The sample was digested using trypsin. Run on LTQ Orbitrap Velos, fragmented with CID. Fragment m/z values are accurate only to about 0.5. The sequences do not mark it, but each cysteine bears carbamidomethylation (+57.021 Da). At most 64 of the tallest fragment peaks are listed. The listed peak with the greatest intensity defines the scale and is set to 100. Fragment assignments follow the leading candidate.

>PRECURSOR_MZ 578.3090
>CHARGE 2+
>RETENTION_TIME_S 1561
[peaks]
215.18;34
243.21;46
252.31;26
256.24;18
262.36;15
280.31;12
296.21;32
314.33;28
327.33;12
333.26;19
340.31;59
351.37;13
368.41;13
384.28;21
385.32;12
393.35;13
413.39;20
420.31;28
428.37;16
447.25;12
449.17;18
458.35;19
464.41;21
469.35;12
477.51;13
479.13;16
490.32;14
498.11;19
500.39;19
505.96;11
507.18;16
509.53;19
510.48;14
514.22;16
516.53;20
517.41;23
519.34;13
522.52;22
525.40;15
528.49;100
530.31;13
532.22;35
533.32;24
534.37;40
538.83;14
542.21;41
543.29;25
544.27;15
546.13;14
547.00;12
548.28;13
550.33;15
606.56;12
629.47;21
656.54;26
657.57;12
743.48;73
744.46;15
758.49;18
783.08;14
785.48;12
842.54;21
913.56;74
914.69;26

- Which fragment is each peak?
  542.21: y4+; 629.47: y5+; 743.48: y6+; 842.54: y7+; 913.56: y8+; 243.21: b2+; 314.33: b3+; 413.39: b4+; 525.40: y4-NH3+; 296.21: b3-H2O+; 215.18: a2+; 914.69: y8+ M+1

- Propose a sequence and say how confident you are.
  LEAVNSM[Oxidation]IEK[Label:13C(6)]
Certainty: fairly confident

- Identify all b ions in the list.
  b2, b3 and b4.

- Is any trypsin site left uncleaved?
  There are none.